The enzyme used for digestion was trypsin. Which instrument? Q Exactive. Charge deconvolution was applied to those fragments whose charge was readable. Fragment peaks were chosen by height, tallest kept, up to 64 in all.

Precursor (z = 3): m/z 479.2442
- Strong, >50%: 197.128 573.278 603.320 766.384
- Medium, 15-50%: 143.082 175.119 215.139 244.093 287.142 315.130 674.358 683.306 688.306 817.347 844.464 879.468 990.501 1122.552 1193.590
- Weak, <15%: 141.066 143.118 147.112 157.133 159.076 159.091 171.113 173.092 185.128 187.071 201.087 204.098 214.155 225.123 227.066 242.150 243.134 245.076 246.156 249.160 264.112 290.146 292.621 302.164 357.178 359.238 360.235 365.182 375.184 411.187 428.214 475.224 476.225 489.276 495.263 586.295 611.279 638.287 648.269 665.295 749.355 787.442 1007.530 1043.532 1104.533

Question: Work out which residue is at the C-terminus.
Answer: K = lysine.

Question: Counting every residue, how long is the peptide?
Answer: Residue count: 12.

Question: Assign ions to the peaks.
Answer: y6 at 766.384, y5 at 603.320, y8-NH3 at 990.501, y7 at 879.468, a2 at 215.139, internal DQ at 244.093, y10 at 1193.590, y9 at 1122.552, internal ADQ at 315.130, internal AD at 187.071, y4 at 489.276, y3 at 360.235, y8 at 1007.530, b2-H2O at 225.123, y5-NH3 at 586.295, y8-H2O²⁺ at 495.263, y6-NH3 at 749.355, internal AD-CO at 159.076, internal QI-CO at 214.155, b4-H2O at 411.187, y1 at 147.112, internal LADQ at 428.214, internal DQI at 357.178, internal LA-CO at 157.133, internal QI at 242.150, b2 at 243.134, y5²⁺ at 302.164, y6-NH3²⁺ at 375.184, internal LA at 185.128, y9-H2O at 1104.533

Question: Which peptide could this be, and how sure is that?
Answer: ELADQIYNEGRK (confidence 0.99)

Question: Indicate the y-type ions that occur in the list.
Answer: y1, y3, y4, y5, y6, y7, y8, y9 and y10.

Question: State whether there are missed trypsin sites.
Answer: Yes; the enzyme missed 1, after R11.

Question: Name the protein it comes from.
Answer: ATP-dependent RNA helicase glh-1 (glh-1, P34689), residues 429 to 440 (other genes whose proteins hold it: 1).